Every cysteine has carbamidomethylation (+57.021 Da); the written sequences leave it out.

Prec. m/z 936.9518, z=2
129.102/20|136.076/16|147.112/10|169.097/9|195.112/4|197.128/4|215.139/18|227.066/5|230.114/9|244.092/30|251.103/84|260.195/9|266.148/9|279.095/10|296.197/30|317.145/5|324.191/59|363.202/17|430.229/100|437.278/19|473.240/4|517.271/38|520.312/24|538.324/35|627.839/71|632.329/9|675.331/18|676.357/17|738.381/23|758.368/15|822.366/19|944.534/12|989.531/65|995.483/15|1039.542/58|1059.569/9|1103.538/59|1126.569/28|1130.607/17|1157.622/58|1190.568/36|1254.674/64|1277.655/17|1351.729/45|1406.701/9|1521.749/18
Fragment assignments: y1-H2O = 129.102; Y immonium = 136.076; y1 = 147.112; internal DGA = 244.092; a2 = 251.103; y2 = 260.195; internal PPA = 266.148; b2 = 279.095; internal PPPA = 363.202; internal PFID = 473.240; y12^2 = 627.839; y6 = 632.329; y13^2 = 676.357; y9 = 989.531; y11 = 1157.622; y12 = 1254.674; y13 = 1351.729
Proposed sequence: DYQDPPPAPFIDGAELK
Reliability: 0.99
Mods: none
Formula: C86H125N19O28
Calculated monoisotopic mass: 1871.8941 Da
Precursor error: -2.7 ppm
Backbone bonds with an ion: 8 of 16
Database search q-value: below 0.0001
Observed mass: 1871.889 Da
Order taken from the database: D1-Y2, Q3-D4, P7-A8, P9-I11, D12-E15

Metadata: The sample was prepared from Arabidopsis thaliana. The proteins were cleaved with trypsin. Instrument for these spectra: Q Exactive.